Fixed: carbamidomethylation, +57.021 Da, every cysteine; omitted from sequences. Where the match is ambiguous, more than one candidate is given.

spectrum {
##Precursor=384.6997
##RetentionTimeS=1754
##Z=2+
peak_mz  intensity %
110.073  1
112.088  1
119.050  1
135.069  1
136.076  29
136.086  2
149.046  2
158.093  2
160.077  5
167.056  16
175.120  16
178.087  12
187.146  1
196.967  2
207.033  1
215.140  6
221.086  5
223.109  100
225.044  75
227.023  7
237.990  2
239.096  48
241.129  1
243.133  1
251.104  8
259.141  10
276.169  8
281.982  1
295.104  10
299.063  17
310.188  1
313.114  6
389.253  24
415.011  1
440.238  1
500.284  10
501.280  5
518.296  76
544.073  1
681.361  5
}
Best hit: SYELTR
Confidence in the match: 0.99
Molecular formula: C33H53N9O12; Calculated monoisotopic mass: 767.3814 Da; Precursor mass error: +4.5 ppm; Intensity explained: 57%; Protein: Tubulin polyglutamylase TTLL5 (TTLL5, Q6EMB2); Location: 125-130; Organism: Homo sapiens; Neutral mass: 767.385 Da; Order not fixed by the main ion series: none
Explained peaks: 175.120 (y1+) | 276.169 (y2+) | 389.253 (y3+) | 518.296 (y4+) | 681.361 (y5+) | 251.104 (b2+) | 158.093 (y1-NH3+) | 259.141 (y2-NH3+) | 500.284 (y4-H2O+) | 223.109 (a2+) | 187.146 (int(LT-CO)) | 215.140 (int(LT)) | 243.133 (int(EL)) | 112.088 (imm(R-NH3)) | 136.076 (imm(Y))

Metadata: Source species: Homo sapiens. The proteins had been digested by trypsin. Fragmentation by HCD.